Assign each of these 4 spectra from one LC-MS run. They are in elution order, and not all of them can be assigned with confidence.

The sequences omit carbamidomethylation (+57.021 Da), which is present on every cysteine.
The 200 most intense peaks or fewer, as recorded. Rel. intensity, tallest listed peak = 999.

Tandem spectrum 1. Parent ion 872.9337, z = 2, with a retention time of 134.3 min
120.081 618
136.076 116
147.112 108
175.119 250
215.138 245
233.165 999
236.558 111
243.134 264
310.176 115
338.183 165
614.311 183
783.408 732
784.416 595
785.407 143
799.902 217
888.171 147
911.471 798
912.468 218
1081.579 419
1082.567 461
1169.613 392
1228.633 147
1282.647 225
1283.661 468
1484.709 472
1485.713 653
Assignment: FLN[+0.9840]SNSGLQGLQFYR
Probability: 75%
Also possible: FLNSN[+0.9840]SGLQGLQFYR (15%); FLNSNSGLQ[+0.9840]GLQFYR (10%)
From protein: Mucin-4 (MUC4, Q99102) | Taxon: Homo sapiens
Peaks accounted for under the best match: 120.08 [imm(F)] | 136.08 [imm(Y)] | 175.12 [y1] | 233.17 [a2] | 338.18 [y2] | 783.41 [y6] | 784.42 [y6 13C] | 911.47 [y7] | 912.47 [y7 13C] | 1081.58 [y9] | 1282.65 [y11] | 1484.71 [y13] | 1485.71 [y13 13C]

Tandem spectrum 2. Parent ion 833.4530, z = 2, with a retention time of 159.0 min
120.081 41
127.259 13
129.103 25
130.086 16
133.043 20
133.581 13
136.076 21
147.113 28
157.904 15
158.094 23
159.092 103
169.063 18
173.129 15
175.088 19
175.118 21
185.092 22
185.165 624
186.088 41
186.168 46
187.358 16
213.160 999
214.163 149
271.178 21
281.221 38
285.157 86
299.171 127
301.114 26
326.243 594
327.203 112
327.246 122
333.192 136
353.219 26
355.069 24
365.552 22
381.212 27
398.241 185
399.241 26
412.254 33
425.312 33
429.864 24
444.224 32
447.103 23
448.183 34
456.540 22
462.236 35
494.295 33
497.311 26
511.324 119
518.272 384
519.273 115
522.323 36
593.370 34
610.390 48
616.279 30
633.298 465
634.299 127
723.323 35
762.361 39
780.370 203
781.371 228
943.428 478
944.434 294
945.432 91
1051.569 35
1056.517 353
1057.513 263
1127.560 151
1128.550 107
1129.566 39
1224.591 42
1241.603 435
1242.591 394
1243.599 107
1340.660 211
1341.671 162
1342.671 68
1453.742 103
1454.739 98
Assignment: LVLVNALYFN[+0.9840]GQWK
Probability: 95%
Also possible: -
PTMs: deamidation on N10 | From protein: Plasminogen activator inhibitor 1 (SERPINE1, P05121) | Taxon: Homo sapiens
Peaks accounted for: 120.08 [imm(F)] | 129.10 [y1-H2O] | 130.09 [y1-NH3] | 136.08 [imm(Y)] | 147.11 [y1] | 158.09 [NA-CO internal] | 159.09 [imm(W)] | 185.17 [a2] | 186.09 [NA internal] | 186.17 [a2 13C] | 213.16 [b2] | 214.16 [b2 13C] | 285.16 [VNA internal] | 299.17 [NAL internal] | 301.11 [N[+0.9840]GQ internal] | 326.24 [b3] | 327.20 [LVN internal] | 327.25 [b3 13C] | 333.19 [y2] | 398.24 [LVNA internal] | 399.24 [LVNA internal 13C] | 425.31 [b4] | 444.22 [y3-NH3] | 448.18 [FN[+0.9840]GQ internal] | 462.24 [NALY internal] | 518.27 [y4] | 519.27 [y4 13C] | 522.32 [b5-NH3] | 593.37 [b6-NH3] | 610.39 [b6] | 616.28 [y5-NH3] | 633.30 [y5] | 634.30 [y5 13C] | 780.37 [y6] | 943.43 [y7] | 944.43 [y7 13C] | 945.43 [y7 13C2] | 1056.52 [y8] | 1057.51 [y8 13C] | 1127.56 [y9] | 1241.60 [y10] | 1340.66 [y11] | 1341.67 [y11 13C] | 1342.67 [y11 13C2] | 1453.74 [y12] | 1454.74 [y12 13C]

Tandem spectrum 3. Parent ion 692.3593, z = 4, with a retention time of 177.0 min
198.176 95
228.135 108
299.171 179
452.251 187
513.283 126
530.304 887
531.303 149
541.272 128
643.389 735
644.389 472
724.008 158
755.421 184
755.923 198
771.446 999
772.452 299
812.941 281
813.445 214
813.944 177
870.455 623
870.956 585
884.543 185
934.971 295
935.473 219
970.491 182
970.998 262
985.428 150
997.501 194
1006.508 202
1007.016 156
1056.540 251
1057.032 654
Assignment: GLINAWTAAEN[+0.9840]DRWPWIQINLQR
Probability: 90%
Also possible: -
PTMs: deamidation on N11 | From protein: EGF-like repeat and discoidin I-like domain-containing protein 3 (EDIL3, O43854) | Taxon: Homo sapiens
Peaks accounted for: 228.14 [IN internal] | 299.17 [INA internal] | 452.25 [b5-NH3] | 513.28 [y4-NH3] | 530.30 [y4] | 531.30 [y4 13C] | 643.39 [y5] | 644.39 [y5 13C] | 755.42 [y11++] | 755.92 [y11++ 13C] | 771.45 [y6] | 772.45 [y6 13C] | 812.94 [y12++] | 813.45 [y12++ 13C] | 813.94 [y12++ 13C2] | 870.46 [y13++] | 870.96 [y13++ 13C] | 884.54 [y7] | 934.97 [y14++] | 935.47 [y14++ 13C] | 970.49 [y15++] | 971.00 [y15++ 13C] | 997.50 [y16-NH3++] | 1056.54 [y17++]

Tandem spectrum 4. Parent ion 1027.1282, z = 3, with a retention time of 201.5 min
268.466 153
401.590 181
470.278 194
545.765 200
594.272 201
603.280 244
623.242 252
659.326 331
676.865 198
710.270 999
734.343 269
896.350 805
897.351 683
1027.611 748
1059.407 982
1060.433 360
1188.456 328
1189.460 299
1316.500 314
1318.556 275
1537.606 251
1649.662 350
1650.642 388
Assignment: AYRDDIDLQNLIDFAQEYWSCCGAR
Probability: 90%
Also possible: -
PTMs: only the fixed ones | From protein: Tetraspanin-17 (TSPAN17, Q96FV3) | Taxon: Homo sapiens
Peaks accounted for: 545.77 [b9++] | 594.27 [b10-NH3++] | 623.24 [y5] | 659.33 [b11++] | 710.27 [y6] | 734.34 [b6] | 896.35 [y7] | 897.35 [y7 13C] | 1059.41 [y8] | 1188.46 [y9] | 1189.46 [y9 13C] | 1316.50 [y10] | 1649.66 [y13]

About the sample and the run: Origin (species): Homo sapiens. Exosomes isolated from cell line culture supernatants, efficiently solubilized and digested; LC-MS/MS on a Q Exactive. The sample: strain: OVCAR433; material: exosomes from cell culture; health: epithelial ovarian cancer; method: Q Exactive LC-MS/MS. Enzyme: trypsin. Which fragmentation method? HCD.